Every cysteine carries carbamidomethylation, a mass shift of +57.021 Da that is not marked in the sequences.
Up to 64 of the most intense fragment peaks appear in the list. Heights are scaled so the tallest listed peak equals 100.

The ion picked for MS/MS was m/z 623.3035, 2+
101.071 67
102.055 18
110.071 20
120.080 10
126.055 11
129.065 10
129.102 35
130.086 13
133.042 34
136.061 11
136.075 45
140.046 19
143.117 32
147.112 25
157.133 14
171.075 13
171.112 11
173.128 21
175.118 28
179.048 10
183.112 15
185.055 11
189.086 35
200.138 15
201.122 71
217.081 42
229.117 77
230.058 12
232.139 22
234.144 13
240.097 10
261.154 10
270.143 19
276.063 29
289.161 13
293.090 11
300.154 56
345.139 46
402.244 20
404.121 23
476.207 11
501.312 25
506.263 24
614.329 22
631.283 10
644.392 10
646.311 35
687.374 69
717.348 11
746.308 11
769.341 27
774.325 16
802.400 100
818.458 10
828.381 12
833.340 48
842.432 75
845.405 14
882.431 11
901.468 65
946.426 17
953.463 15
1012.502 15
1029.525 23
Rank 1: SEQVDGEVINR, very strong
Mods: none
Chemical formula: C50H84N16O21
Theoretical neutral mass: 1244.5997 Da
Precursor error: -5.8 ppm
Matched intensity: 35%
Bond coverage: 8 of 10
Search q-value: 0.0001
Precursor neutral mass: 1244.592 Da
Specificity: one end was not made by the enzyme
Fragment annotation:
101.071 67 imm. Q
102.055 18 imm. E
110.071 20 n/a
120.080 10 n/a
126.055 11 n/a
129.065 10 n/a
129.102 35 n/a
130.086 13 n/a
133.042 34 n/a
136.061 11 n/a
136.075 45 n/a
140.046 19 n/a
143.117 32 n/a
147.112 25 n/a
157.133 14 n/a
171.075 13 n/a
171.112 11 n/a
173.128 21 n/a
175.118 28 y1
179.048 10 n/a
183.112 15 n/a
185.055 11 n/a
189.086 35 a2
200.138 15 n/a
201.122 71 n/a
217.081 42 b2
229.117 77 n/a
230.058 12 n/a
232.139 22 n/a
234.144 13 n/a
240.097 10 n/a
261.154 10 n/a
270.143 19 n/a
276.063 29 n/a
289.161 13 y2
293.090 11 n/a
300.154 56 n/a
345.139 46 b3
402.244 20 y3
404.121 23 n/a
476.207 11 n/a
501.312 25 y4
506.263 24 y9-18^2
614.329 22 n/a
631.283 10 n/a
644.392 10 n/a
646.311 35 n/a
687.374 69 y6
717.348 11 n/a
746.308 11 n/a
769.341 27 n/a
774.325 16 n/a
802.400 100 y7
818.458 10 n/a
828.381 12 n/a
833.340 48 n/a
842.432 75 n/a
845.405 14 n/a
882.431 11 n/a
901.468 65 y8
946.426 17 n/a
953.463 15 n/a
1012.502 15 y9-17
1029.525 23 y9

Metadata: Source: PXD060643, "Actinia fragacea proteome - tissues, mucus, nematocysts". The sample was obtained from Actinia fragacea. Sample details: extract: SDT buffer protein extract, trypsin digest. The digesting enzyme was trypsin. MS2 spectra: HCD, acquired on Q Exactive HF.